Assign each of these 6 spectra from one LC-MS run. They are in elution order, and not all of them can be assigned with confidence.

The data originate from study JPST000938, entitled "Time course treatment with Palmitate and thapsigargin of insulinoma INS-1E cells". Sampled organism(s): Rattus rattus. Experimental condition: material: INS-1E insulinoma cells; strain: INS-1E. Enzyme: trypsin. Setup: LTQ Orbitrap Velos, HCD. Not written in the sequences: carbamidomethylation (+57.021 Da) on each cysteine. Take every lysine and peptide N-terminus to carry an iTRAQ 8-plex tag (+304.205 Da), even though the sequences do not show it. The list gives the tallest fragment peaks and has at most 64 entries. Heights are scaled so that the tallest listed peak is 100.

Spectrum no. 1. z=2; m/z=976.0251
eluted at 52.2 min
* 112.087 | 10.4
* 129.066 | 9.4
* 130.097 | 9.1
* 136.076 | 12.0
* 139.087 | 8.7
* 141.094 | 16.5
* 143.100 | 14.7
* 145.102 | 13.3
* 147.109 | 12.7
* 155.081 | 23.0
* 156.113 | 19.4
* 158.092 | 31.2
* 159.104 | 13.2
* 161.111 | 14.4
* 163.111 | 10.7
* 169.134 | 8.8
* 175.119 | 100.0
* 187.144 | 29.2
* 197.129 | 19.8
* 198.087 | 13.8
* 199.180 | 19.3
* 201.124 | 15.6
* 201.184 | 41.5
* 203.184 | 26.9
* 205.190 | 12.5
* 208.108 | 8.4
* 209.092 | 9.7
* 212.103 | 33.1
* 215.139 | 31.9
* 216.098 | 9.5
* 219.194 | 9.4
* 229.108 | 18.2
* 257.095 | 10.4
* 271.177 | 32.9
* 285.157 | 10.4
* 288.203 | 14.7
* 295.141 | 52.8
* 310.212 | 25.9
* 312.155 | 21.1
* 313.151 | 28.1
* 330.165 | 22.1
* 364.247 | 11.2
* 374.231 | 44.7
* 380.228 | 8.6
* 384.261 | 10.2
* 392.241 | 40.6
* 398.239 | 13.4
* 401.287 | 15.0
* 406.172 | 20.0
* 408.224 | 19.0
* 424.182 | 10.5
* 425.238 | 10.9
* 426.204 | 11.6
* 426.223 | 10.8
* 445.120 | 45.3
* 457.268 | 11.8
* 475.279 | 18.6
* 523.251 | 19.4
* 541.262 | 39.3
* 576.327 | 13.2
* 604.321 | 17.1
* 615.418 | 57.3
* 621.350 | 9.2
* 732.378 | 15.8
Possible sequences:
#1 SMEQP(ox)GGTLDLTLIR [70%]
#2 SM(ox)EQPGGTLDLTLIR [10%]
These differ only in where the modification sits.
Precursor neutral mass: 1950.036 Da
Assigned peaks, assuming the first:
ion	m/z
y1	175.12
y5	615.42
b1	392.24
y2-NH3	271.18
y1-NH3	158.09
int TLD	330.17
int TLD-H2O	312.16
y3	401.29
y2	288.20
int GGT-H2O	198.09
a1	364.25
imm(R-NH3)	112.09
y3-NH3	384.26
int GGT	216.10

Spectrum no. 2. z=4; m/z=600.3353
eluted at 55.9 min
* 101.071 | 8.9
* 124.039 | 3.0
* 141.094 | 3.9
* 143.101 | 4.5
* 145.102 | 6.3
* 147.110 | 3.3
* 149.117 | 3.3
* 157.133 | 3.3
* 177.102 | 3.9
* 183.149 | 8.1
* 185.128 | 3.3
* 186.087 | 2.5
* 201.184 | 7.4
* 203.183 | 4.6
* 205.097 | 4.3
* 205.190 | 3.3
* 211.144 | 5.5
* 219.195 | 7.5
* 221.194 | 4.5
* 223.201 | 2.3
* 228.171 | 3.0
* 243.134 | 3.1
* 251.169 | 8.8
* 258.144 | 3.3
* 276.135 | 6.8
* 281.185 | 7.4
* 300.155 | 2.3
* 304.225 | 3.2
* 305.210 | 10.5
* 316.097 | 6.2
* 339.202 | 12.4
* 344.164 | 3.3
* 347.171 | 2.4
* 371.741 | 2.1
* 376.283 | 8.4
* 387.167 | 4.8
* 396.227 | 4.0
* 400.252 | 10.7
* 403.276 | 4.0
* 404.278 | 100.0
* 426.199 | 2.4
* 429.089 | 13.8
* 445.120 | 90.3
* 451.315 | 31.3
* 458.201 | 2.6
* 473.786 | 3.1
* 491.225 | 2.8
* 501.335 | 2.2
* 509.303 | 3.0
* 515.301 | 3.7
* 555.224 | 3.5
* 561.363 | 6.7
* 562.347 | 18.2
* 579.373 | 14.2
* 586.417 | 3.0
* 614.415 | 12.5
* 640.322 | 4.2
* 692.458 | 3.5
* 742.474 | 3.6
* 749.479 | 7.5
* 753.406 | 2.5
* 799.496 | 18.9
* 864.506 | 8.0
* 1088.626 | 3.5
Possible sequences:
#1 VPLQGFAALEGM(ox)N(deam)GIQK [90%]
Precursor neutral mass: 2397.312 Da; Residues whose order the peaks leave open: F6-A8, L9-M12
Assigned peaks:
ion	m/z
b1	404.28
y1	451.32
b5	799.50
y2-NH3	562.35
y2	579.37
b3	614.42
int PLQ	339.20
whole tag	305.21
imm(Q)	101.07
a1	376.28
int PL-CO	183.15
y5	864.51
y4	749.48
int GFA	276.14
y2-H2O	561.36
int PL	211.14
int GF	205.10
int PLQG	396.23
int GF-CO	177.10
b4	742.47
b8	1088.63
y3	692.46
int AL	185.13
int AL-CO	157.13
int LE	243.13
a3	586.42
int QG	186.09
int GFAA	347.17
int LEG	300.16
b2	501.34

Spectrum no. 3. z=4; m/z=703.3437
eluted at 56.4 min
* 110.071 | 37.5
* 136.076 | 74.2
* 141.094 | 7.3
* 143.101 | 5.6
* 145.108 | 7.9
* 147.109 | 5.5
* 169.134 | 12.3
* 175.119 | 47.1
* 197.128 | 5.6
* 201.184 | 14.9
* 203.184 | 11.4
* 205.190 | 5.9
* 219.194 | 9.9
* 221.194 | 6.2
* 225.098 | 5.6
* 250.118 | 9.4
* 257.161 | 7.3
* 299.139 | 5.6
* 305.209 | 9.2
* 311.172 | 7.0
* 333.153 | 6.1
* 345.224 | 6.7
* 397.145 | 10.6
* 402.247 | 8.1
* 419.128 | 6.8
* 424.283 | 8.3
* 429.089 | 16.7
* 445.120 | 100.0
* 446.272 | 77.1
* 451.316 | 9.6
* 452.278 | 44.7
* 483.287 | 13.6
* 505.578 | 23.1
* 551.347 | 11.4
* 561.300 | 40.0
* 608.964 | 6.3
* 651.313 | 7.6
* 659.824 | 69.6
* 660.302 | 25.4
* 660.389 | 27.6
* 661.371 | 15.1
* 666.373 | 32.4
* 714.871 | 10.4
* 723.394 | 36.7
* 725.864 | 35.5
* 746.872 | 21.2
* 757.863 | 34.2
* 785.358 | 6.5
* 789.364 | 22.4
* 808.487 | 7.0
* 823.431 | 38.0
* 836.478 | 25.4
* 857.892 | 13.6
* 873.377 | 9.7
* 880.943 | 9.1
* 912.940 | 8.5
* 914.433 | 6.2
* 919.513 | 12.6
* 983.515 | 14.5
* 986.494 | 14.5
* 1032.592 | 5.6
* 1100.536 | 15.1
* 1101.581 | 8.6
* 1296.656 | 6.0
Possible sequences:
#1 FVDGLM(ox)IHSGDPVNYYVDTAVR + a sodium ion in place of a proton (+21.982 Da) (site open) [90%]
Precursor neutral mass: 2809.346 Da
Assigned peaks:
ion	m/z
y4	446.27
imm(Y)	136.08
y1	175.12
b1	452.28
y5	561.30
y7	823.43
imm(H)	110.07
b4	723.39
b11++	757.86
b3	666.37
b5	836.48
y14++	789.36
y9	1100.54
y8	986.49
b6	983.52
y15++	857.89
b6-CH4SO	919.51
int PV-CO	169.13
b2	551.35
whole tag	305.21
b14++	912.94
a1	424.28
y2-NH3	257.16
int PVN	311.17
a5	808.49
int HSGD(na)	419.13
y3	345.22
y16++	914.43
y11	1296.66
int HS	225.10
b7-CH4SO	1032.59
int PV	197.13

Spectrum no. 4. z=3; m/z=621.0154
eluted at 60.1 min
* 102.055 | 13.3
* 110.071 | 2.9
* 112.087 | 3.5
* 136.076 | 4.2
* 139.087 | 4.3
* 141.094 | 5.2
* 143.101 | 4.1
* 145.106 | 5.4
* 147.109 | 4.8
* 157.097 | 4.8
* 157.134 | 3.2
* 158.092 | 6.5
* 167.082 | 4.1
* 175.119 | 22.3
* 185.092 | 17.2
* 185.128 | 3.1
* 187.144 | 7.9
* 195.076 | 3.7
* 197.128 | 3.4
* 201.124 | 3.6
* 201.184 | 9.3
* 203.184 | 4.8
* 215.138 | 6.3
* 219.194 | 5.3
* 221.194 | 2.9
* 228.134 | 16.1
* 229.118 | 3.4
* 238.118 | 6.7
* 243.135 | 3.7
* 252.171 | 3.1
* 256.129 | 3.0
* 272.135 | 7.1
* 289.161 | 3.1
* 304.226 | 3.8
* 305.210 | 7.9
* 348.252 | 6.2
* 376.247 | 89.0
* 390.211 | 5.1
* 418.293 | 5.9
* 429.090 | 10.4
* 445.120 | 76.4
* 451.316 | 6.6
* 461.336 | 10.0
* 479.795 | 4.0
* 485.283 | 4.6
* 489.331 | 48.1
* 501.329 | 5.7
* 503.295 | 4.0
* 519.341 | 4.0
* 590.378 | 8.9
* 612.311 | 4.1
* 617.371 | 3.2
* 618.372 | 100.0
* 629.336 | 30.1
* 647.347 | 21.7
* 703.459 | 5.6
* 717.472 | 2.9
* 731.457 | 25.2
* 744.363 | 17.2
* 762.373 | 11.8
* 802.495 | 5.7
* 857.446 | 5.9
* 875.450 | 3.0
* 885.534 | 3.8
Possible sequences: no reliable match
Precursor neutral mass: 1860.024 Da

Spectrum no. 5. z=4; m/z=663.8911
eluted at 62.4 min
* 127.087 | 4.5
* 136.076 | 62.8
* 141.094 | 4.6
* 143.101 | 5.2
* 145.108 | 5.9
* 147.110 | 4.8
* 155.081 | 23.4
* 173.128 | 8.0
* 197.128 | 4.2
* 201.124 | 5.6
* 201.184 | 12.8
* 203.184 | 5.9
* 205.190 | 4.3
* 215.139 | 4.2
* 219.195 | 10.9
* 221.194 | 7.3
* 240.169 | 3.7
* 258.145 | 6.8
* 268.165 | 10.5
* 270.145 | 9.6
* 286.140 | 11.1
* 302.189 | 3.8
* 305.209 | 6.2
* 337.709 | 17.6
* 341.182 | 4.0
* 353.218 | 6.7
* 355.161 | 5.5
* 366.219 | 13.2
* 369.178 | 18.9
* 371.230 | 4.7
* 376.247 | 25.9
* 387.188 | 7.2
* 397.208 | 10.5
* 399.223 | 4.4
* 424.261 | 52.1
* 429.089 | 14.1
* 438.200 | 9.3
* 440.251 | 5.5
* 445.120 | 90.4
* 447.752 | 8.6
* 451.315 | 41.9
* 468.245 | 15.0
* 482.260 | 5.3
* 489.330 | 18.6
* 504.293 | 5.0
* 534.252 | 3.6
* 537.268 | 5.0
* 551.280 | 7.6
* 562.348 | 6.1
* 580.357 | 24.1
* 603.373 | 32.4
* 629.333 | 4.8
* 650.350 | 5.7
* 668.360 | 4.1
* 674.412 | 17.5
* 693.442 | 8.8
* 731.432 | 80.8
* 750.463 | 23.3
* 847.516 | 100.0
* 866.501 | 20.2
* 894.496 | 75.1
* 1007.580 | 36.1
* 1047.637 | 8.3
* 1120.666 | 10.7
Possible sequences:
#1 ALNAGYILN(deam)GLTVSIPGLEK [90%]
Precursor neutral mass: 2651.535 Da; Residues whose order the peaks leave open: N9-V13, S14-I15
Assigned peaks:
ion	m/z
y5	847.52
b5	731.43
b6	894.50
imm(Y)	136.08
y5++	424.26
y1	451.32
b7	1007.58
b3	603.37
b1	376.25
y2	580.36
int PG	155.08
y4	750.46
a6	866.50
b2	489.33
b4	674.41
int LN(deam)G	286.14
b8	1120.67
int IPG	268.17
int PGLE	397.21
y3	693.44
y7	1047.64
int TV-CO	173.13
int N(deam)GLT	387.19
whole tag	305.21
y2-H2O	562.35
int TV	201.12
int GLTV	371.23
int PG-CO	127.09
int ILN(deam)G	399.22
int LT-H2O	197.13
int LT	215.14

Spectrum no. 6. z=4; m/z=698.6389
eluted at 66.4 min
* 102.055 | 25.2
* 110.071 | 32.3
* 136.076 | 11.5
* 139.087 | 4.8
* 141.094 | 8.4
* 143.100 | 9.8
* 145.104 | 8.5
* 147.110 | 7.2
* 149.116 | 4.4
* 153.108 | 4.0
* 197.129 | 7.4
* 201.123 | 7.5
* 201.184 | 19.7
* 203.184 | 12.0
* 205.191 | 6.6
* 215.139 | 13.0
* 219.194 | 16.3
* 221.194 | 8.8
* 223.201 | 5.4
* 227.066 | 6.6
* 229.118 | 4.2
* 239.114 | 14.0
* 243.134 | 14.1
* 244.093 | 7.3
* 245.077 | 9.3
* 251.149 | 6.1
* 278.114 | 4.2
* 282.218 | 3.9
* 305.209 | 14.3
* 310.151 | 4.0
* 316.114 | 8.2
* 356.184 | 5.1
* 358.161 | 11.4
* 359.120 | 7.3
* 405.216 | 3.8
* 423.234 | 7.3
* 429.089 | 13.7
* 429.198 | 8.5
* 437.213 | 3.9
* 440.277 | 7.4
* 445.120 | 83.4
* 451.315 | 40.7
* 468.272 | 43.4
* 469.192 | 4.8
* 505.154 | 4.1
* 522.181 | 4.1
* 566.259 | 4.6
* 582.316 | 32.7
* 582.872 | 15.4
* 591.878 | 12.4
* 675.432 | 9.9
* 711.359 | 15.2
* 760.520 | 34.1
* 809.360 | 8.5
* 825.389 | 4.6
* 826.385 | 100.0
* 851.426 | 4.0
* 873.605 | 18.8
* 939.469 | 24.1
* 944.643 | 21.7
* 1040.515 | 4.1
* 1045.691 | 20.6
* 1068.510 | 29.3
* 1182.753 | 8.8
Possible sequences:
#1 YNEDLELEDAIHTAILT(-h2o)LK [85%]
Precursor neutral mass: 2790.526 Da; Residues whose order the peaks leave open: L7-I11, L16-L18
Assigned peaks:
ion	m/z
b4	826.39
b1	468.27
y1	451.32
y4	760.52
b2	582.32
imm(H)	110.07
b6	1068.51
imm(E)	102.06
b5	939.47
y6	944.64
y7	1045.69
y5	873.61
y8-H2O++	582.87
b3	711.36
whole tag	305.21
int LE	243.13
int HT	239.11
int LE-CO	215.14
y8++	591.88
imm(Y)	136.08
int EDL	358.16
int ED	245.08
y8	1182.75
int LEDA	429.20
b4-NH3	809.36
int EDA	316.11
int DL-CO	201.12
a1	440.28
int LT(-h2o)	197.13
int AIHT	423.23
int NED	359.12
int NE	244.09
int ED-H2O	227.07
int IH	251.15
int DL	229.12
a6	1040.52
int HTA	310.15
int DAIH	437.21